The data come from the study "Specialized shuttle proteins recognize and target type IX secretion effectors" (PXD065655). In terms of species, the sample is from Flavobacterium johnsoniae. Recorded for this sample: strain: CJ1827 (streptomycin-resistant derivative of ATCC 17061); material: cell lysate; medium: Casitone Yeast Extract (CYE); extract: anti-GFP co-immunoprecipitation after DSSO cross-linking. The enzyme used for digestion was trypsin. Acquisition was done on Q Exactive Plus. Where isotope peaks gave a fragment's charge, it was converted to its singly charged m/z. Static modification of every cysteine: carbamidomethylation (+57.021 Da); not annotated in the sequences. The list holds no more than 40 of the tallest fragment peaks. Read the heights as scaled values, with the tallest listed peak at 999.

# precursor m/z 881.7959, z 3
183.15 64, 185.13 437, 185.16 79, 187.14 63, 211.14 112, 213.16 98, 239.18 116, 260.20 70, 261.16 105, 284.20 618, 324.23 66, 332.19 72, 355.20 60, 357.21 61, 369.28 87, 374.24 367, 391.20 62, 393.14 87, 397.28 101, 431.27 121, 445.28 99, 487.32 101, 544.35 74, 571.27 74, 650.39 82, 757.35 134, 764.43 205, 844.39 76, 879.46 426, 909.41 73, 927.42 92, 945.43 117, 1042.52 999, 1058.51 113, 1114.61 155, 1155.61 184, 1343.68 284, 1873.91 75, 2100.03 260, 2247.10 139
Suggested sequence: IAVLFPEKDTWSTLYDNYINLK
Confidence: 0.99
Modified residues: none
Backbone bonds with an ion: 14 of 21
Neutral mass: 2642.366 Da
Fragment matches: 185.13: b(2), 185.16: int. VL-28, 213.16: int. VL, 260.20: y(2), 261.16: int. LF, 284.20: b(3), 355.20: int. PEK, 357.21: y(3)-17, 369.28: a(4), 374.24: y(3), 391.20: int. NYI, 393.14: int. YDN, 397.28: b(4), 431.27: int. AVLF, 487.32: y(4), 544.35: b(5), 571.27: int. PEKDT, 650.39: y(5), 757.35: int. PEKDTW, 764.43: y(6), 879.46: y(7), 1042.52: y(8), 1114.61: b(10), 1155.61: y(9), 1343.68: y(11), 2100.03: y(17), 2247.10: y(18)